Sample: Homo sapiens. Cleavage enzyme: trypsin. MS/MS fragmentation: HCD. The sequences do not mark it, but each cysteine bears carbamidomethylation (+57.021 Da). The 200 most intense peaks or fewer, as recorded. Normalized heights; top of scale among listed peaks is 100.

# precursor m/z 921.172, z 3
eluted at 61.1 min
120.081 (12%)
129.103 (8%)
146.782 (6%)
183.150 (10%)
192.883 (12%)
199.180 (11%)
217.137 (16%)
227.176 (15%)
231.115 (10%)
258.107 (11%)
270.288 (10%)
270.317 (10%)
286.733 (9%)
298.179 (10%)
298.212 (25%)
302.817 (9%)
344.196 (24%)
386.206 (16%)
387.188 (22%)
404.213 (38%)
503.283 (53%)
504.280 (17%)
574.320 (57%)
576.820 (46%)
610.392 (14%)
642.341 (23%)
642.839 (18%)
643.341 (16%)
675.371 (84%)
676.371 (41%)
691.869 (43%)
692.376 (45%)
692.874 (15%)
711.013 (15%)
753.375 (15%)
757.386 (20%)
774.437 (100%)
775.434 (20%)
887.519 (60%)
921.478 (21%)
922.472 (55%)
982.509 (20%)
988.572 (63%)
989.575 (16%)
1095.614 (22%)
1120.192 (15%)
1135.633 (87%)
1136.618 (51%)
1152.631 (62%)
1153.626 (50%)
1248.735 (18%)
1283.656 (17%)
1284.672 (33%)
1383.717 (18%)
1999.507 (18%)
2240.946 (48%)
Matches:
1. LLALQAEENLGMVMIFTLVTAVQEK (99%)
Elemental formula: C124H209N29O37S2
Monoisotopic mass: 2760.4806 Da
Bond coverage: 16 of 24
From protein: RWD domain-containing protein 1 (RWDD1, Q9H446)
Protein's organism: Homo sapiens
Observed mass: 2760.494 Da
Annotated peaks: 120.081 [F immonium], 129.103 [y(1)-H2O], 199.180 [a(2)], 227.176 [b(2)], 231.115 [internal-MV], 258.107 [internal-QE], 298.212 [b(3)], 386.206 [y(3)-H2O], 387.188 [y(3)-NH3], 404.213 [y(3)], 503.283 [y(4)], 574.320 [y(5)], 610.392 [b(6)], 675.371 [y(6)], 676.371 [y(6) isotope], 774.437 [y(7)], 775.434 [y(7) isotope], 887.519 [y(8)], 982.509 [b(9)], 988.572 [y(9)], 989.575 [y(9) isotope], 1095.614 [b(10)], 1135.633 [y(10)], 1152.631 [b(11)], 1153.626 [b(11) isotope], 1248.735 [y(11)], 1283.656 [b(12)]